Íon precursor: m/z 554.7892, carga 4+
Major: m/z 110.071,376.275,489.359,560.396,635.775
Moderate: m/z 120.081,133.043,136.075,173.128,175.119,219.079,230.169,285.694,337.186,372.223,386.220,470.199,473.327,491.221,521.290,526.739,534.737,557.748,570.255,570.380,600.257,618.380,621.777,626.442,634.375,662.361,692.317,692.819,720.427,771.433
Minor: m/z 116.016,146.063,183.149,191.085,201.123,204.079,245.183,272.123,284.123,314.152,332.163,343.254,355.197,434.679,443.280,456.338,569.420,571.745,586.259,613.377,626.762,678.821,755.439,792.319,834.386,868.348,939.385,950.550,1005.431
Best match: MSIFGHSMGGHGALIC(cam)ALK(tmt)
How sure: confident, 99%
PTMs: carbamidomethylation on C16 and a TMT 6/10/11-plex tag on K19
Precursor error: +0.4 ppm
Intensity explained: 55%
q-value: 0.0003
From protein: S-formylglutathione hydrolase (Esd, Q9R0P3)
Residues: 143-161
Measured neutral mass: 2215.128 Da
Residues the ladder does not order: M1-S2, F4-G10
Fragment annotation: 376.275 = y1 +K(tmt) | 489.359 = y2 +L | 245.183 = y2++ | 560.396 = y3 +A | 720.427 = y4 +C(cam) | 219.079 = b2 +MS | 332.163 = b3 +I | 1005.431 = b10 | 571.745 = b11++ +H | 600.257 = b12++ +G | 635.775 = b13++ +A | 692.317 = b14++ +L | 314.152 = b3-H2O | 191.085 = a2 | 173.128 = internal-SI-CO | 201.123 = internal-SI | 110.071 = Imm-H | 120.081 = Imm-F | 133.043 = Imm-C(cam) | 230.169 = whole tag | 692.819 = b14++ isotope

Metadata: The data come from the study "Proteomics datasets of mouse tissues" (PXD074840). Source organism: Mus musculus. The sample: strain: C57BL/6N; sex: male and female mixed in TMT set. Protein cleavage by trypsin. Spectra were acquired by HCD fragmentation; the instrument was Orbitrap Exploris 240.